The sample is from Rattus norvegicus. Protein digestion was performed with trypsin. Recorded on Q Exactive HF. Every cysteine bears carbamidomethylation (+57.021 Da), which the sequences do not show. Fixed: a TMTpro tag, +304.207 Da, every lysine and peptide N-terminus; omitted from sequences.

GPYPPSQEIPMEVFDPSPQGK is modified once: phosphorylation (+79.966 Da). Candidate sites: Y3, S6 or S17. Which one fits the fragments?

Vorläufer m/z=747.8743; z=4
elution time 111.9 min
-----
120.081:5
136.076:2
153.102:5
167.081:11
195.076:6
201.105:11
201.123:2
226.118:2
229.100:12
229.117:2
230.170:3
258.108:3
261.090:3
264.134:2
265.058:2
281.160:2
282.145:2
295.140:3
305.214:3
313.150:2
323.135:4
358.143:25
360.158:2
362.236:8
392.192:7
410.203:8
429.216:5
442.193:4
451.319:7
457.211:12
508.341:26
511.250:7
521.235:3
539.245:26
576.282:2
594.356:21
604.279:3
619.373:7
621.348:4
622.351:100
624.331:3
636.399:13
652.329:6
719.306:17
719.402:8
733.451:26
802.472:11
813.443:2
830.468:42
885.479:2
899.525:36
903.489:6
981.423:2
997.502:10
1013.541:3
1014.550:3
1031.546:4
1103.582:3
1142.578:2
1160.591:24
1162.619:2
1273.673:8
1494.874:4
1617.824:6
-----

On the basis of y6 at 997.502, b8 at 1160.591 and b9 at 1273.673, the site that fits is S17, not S6. The ion evidence from b3 at 622.351, y6 at 997.502 and b8 at 1160.591 matches a modified S17 and not a modification on Y3. The site of modification is S17; the peptide is GPYPPSQEIPMEVFDPS[Phospho]PQGK.

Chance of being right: 0.99
Marked peaks: F immonium at 120.08; Y immonium at 136.08; PM-CO internal at 201.11; EV-CO internal at 201.12; PQ internal at 226.12; PM internal at 229.10; EV internal at 229.12; QE internal at 258.11; ME internal at 261.09; PPS-H2O internal at 264.13; PS[Phospho] internal at 265.06; PPS internal at 282.15; PSQ-H2O internal at 295.14; cleaved tag at 305.21; PSQ internal at 313.15; PME internal at 358.14; MEV internal at 360.16; b1 at 362.24; PPSQ internal at 410.20; PSQE internal at 442.19; y1 at 451.32; PMEV internal at 457.21; y2 at 508.34; PPSQE internal at 539.25; a3 at 594.36; PMEVF internal at 604.28; y3-NH3 at 619.37; b3 at 622.35; y3 at 636.40; PPSQEI internal at 652.33; PMEVFD internal at 719.31; b4 at 719.40; y4 at 733.45; y5-H3PO4 at 802.47; b6-H2O at 885.48; y6-H3PO4 at 899.53; b6 at 903.49; y6 at 997.50; b7-H2O at 1013.54; y7-H3PO4 at 1014.55; b7 at 1031.55; b8-H2O at 1142.58; b8 at 1160.59; b9 at 1273.67; y12-H3PO4 at 1617.82